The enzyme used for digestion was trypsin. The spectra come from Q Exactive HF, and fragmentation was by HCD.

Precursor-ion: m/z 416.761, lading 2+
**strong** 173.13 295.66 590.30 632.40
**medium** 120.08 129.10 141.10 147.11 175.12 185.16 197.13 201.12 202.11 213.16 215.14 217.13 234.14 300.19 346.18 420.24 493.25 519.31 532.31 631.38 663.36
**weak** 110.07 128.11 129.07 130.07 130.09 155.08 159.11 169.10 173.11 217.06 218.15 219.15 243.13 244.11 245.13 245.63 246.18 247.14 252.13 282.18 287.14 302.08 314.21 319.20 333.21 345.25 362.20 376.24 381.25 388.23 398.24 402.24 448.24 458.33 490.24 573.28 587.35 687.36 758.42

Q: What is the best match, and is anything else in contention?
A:
* SIIVSVSK, probability 0.99

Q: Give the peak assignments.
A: y(1)-H2O 129.10, y(1)-NH3 130.09, y(1) 147.11, a(2) 173.13, internal-IV-CO 185.16, b(2) 201.12, internal-IV 213.16, y(2) 234.14, internal-IVS-H2O 282.18, internal-IVS 300.19, b(3) 314.21, y(3) 333.21, y(4) 420.24, y(5) 519.31, y(6) 632.40

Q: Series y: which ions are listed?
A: y1, y2, y3, y4, y5 and y6.

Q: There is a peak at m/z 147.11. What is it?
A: Peak at m/z 147.11, assigned y(1): the last residue (K), charge 1+.

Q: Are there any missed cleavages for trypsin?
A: No.

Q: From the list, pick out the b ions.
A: b2 and b3.